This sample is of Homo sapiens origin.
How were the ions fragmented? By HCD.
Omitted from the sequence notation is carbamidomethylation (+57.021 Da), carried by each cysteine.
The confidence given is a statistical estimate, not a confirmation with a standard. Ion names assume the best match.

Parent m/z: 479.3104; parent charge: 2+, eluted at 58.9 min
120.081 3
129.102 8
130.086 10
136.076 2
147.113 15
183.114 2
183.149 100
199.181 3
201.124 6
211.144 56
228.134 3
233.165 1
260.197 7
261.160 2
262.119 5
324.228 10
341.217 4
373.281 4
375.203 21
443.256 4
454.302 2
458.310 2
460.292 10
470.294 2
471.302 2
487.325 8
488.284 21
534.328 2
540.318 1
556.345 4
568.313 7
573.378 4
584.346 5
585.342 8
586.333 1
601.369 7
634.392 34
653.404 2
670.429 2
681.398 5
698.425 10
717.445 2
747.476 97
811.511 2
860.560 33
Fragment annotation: 147.11 [y(1)] | 260.20 [y(2)] | 373.28 [y(3)] | 487.33 [y(4)] | 634.39 [y(5)] | 747.48 [y(6)] | 860.56 [y(7)] | 211.14 [b(2)] | 324.23 [b(3)] | 471.30 [b(4)] | 585.34 [b(5)] | 698.43 [b(6)] | 811.51 [b(7)] | 129.10 [y(1)-H2O] | 130.09 [y(1)-NH3] | 470.29 [y(4)-NH3] | 568.31 [b(5)-NH3] | 681.40 [b(6)-NH3] | 183.15 [a(2)] | 670.43 [a(6)] | 228.13 [internal NL] | 233.17 [internal LF-CO] | 261.16 [internal LF] | 262.12 [internal FN] | 341.22 [internal NLI] | 375.20 [internal LFN] | 488.28 [internal LLFN] | 120.08 [immonium F]
Sequence: PLLFNLIK
Match confidence: very high, 99%
Modifications: none
Elemental formula: C48H80N10O10
Calculated mass: 956.6059 Da
Precursor mass error: +0.4 ppm
Share of listed intensity explained: 89%
Cleavages seen: 7 of 7
Protein match: NLR family member X1 (NLRX1, Q86UT6)
Species: Homo sapiens
Measured neutral mass: 956.606 Da